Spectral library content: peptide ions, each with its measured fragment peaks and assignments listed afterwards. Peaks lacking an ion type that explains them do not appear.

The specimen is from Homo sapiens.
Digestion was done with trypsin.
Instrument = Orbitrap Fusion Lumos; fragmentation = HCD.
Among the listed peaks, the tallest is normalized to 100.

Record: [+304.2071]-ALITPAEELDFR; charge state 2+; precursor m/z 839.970
[120.081 10] immonium F,
[158.092 2] y1-NH3,
[175.119 10] y1,
[298.139 4] int(PAE),
[305.161 5] y2-NH3,
[305.214 6] intact tag,
[322.187 100] y2,
[348.257 5] a1,
[376.252 25] b1,
[420.188 3] y3-NH3,
[427.182 4] int(PAEE),
[437.215 3] y3,
[461.341 3] a2,
[489.336 24] b2,
[540.266 2] int(PAEEL),
[550.298 8] y4,
[574.425 4] a3,
[602.420 24] b3,
[655.293 6] int(PAEELD),
[675.472 1] a4,
[679.341 9] y5,
[685.457 2] b4-H2O,
[703.468 29] b4,
[808.380 2] y6,
[830.965 2] prec-H2O++,
[871.557 2] b6,
[879.423 2] y7,
[959.445 2] y8-NH3,
[976.473 22] y8,
[1000.599 5] b7,
[1077.520 15] y9,
[1129.643 6] b8,
[1190.604 16] y10,
[1242.729 1] b9,
[1303.688 18] y11,
[1357.752 15] b10
Chance of being right: 0.99

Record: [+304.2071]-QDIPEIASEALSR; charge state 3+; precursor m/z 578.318
[175.119 16] y1,
[433.273 17] b1,
[446.272 16] y4,
[548.300 100] b2,
[661.384 56] b3,
[662.346 28] y6,
[733.384 40] y7,
[846.468 29] y8,
[887.479 26] b5,
[1072.563 26] y10
Chance of being right: 0.99

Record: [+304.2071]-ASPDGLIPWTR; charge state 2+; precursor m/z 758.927
[159.092 2] immonium W,
[175.119 14] y1,
[259.140 3] y2-NH3,
[276.166 2] y2,
[305.214 9] intact tag,
[348.257 6] a1,
[376.252 24] b1,
[383.192 3] int(PDGL),
[385.187 4] int(PWT),
[435.290 2] a2,
[445.220 3] y3-NH3,
[463.284 17] b2,
[496.276 2] int(PDGLI),
[542.272 20] y4-NH3,
[559.299 27] y4,
[672.382 4] y5,
[675.363 26] b4,
[732.384 9] b5,
[749.921 6] prec-H2O++,
[785.464 2] y6,
[817.474 4] a6,
[842.488 100] y7,
[845.469 25] b6,
[930.559 4] a7,
[957.512 2] y8,
[958.553 27] b7,
[1054.567 24] y9,
[1141.599 21] y10
Chance of being right: 0.99

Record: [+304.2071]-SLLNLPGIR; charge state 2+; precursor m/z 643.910
[158.093 6] y1-NH3,
[175.119 59] y1,
[268.166 13] int(LPG),
[271.177 6] y2-NH3,
[305.214 10] intact tag,
[328.198 5] y3-NH3,
[364.252 4] a1,
[392.247 27] b1,
[425.251 94] y4-NH3,
[442.277 54] y4,
[477.334 5] a2,
[505.331 33] b2,
[538.334 10] y5-NH3,
[555.362 19] y5,
[618.415 39] b3,
[634.904 13] prec-H2O++,
[635.396 12] prec-NH3++,
[669.405 22] y6,
[704.463 10] a4,
[732.458 100] b4,
[782.489 24] y7,
[817.548 16] a5,
[845.542 88] b5,
[895.571 33] y8,
[999.616 22] b7
Chance of being right: 0.99

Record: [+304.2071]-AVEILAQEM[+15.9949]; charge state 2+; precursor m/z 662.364
[157.134 2] int(LA-CO),
[166.053 32] y1,
[185.129 3] int(LA),
[200.103 8] int(AQ),
[230.114 2] int(QE-CO),
[240.098 3] int(QE-H2O),
[258.109 5] int(QE),
[277.085 42] y2-H2O,
[295.096 15] y2,
[305.215 5] intact tag,
[313.187 2] int(LAQ),
[329.146 4] int(AQE),
[348.257 2] a1,
[376.252 15] b1,
[405.144 13] y3-H2O,
[406.128 8] y3-NH3,
[423.155 3] y3,
[447.325 2] a2,
[475.321 17] b2,
[494.192 2] y4,
[576.368 5] a3,
[604.363 84] b3,
[689.453 9] a4,
[699.437 3] b4-H2O,
[717.447 100] b4,
[802.537 5] a5,
[812.520 1] b5-H2O,
[830.531 51] b5,
[873.576 1] a6,
[901.568 32] b6,
[1001.633 1] a7,
[1029.626 7] b7,
[1158.668 1] b8
Chance of being right: 0.99